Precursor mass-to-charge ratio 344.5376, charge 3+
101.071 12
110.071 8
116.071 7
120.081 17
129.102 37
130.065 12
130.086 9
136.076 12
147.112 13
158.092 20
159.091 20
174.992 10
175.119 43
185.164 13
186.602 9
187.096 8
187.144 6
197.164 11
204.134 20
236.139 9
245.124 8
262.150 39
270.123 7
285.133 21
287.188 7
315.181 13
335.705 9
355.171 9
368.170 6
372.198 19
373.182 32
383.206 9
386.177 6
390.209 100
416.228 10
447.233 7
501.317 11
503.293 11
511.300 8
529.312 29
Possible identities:
* KWTLIQSR 0.99
Precursor error: -1.3 ppm; Explained intensity: 61%; Cleavages seen: 6 of 7; Observed mass: 1030.591 Da; Order not shown by the fragments: K1-W2
Peaks accounted for: imm. Q at 101.071, b2^2 at 158.092, imm. W at 159.091, y1 at 175.119, y3-H2O^2 at 186.602, y3-NH3^2 at 187.096, y2-NH3 at 245.124, y2 at 262.150, a2 at 287.188, b2 at 315.181, y3-H2O at 372.198, y3-NH3 at 373.182, y3 at 390.209, b3 at 416.228, a4 at 501.317, y4 at 503.293, b4-H2O at 511.300, b4 at 529.312

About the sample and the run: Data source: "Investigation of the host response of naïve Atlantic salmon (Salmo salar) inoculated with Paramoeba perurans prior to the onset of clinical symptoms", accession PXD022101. The specimen is from Salmo salar. The sample: material: blood serum. Digestion was done with trypsin. MS instrument: Q Exactive | fragmentation: HCD.